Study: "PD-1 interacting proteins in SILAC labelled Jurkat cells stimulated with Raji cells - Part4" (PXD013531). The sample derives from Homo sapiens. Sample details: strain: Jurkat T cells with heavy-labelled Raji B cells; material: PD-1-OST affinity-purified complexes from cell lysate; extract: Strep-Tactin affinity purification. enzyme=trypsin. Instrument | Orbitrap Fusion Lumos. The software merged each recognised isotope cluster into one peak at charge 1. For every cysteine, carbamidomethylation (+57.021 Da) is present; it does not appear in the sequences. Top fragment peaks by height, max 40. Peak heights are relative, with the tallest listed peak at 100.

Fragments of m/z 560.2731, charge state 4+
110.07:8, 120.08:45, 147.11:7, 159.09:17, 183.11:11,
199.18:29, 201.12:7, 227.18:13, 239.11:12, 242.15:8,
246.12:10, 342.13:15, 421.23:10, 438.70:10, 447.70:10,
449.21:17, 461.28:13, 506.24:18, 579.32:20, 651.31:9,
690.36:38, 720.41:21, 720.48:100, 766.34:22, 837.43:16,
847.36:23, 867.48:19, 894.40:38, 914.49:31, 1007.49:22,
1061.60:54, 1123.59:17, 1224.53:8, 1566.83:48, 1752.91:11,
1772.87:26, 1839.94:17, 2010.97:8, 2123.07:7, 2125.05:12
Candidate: LNFHPDQEDQFFSLVHEK(+8.01) (good, 85%)
Modified residues: a heavy SILAC label on K18
Error: +0.0 ppm
Share of listed intensity explained: 13%
Organism: Homo sapiens
Neutral mass: 2237.063 Da
Residues the ladder does not order: L1-Q10, S13-V15, H16-K18
Fragment annotation:
110.07:8 imm. H, 120.08:45 imm. F, 147.11:7 ?, 159.09:17 ?, 183.11:11 ?,
199.18:29 ?, 201.12:7 ?, 227.18:13 ?, 239.11:12 ?, 242.15:8 ?,
246.12:10 ?, 342.13:15 ?, 421.23:10 y3+, 438.70:10 ?, 447.70:10 ?,
449.21:17 ?, 461.28:13 ?, 506.24:18 ?, 579.32:20 ?, 651.31:9 ?,
690.36:38 ?, 720.41:21 y6+, 720.48:100 ?, 766.34:22 ?, 837.43:16 ?,
847.36:23 ?, 867.48:19 y7+, 894.40:38 ?, 914.49:31 ?, 1007.49:22 ?,
1061.60:54 ?, 1123.59:17 ?, 1224.53:8 b10+, 1566.83:48 ?, 1752.91:11 ?,
1772.87:26 ?, 1839.94:17 ?, 2010.97:8 ?, 2123.07:7 ?, 2125.05:12 ?